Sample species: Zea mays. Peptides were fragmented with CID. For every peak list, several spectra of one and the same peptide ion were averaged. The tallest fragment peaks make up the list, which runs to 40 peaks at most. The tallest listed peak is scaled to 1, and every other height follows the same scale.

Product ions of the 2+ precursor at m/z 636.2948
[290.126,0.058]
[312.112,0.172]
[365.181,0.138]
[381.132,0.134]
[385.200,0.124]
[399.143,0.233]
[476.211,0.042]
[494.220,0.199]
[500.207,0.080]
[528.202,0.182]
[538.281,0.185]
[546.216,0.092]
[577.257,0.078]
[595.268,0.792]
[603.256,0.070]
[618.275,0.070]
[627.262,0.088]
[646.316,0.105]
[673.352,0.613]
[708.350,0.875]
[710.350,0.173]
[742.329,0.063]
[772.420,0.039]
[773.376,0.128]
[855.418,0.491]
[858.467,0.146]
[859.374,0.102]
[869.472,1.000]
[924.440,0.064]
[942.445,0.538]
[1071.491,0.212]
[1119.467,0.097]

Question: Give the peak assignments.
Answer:
365.18: y3 +MSK
494.22: y4 +E
595.27: y5 +T
708.35: y6 +L
855.42: y7 +F
942.45: y8 +S
1071.49: y9 +E
476.21: y4-H2O
577.26: y5-H2O
924.44: y8-H2O
312.11: b3-H2O
399.14: b4-H2O
546.22: b5-H2O

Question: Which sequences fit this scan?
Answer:
  EAESFLTEMSK, probability 0.99

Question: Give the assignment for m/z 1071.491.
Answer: It is y9 at m/z 1071.491: the last 9 residues (ESFLTEMSK), charge 1+.

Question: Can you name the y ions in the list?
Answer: y3, y4, y5, y6, y7, y8 and y9.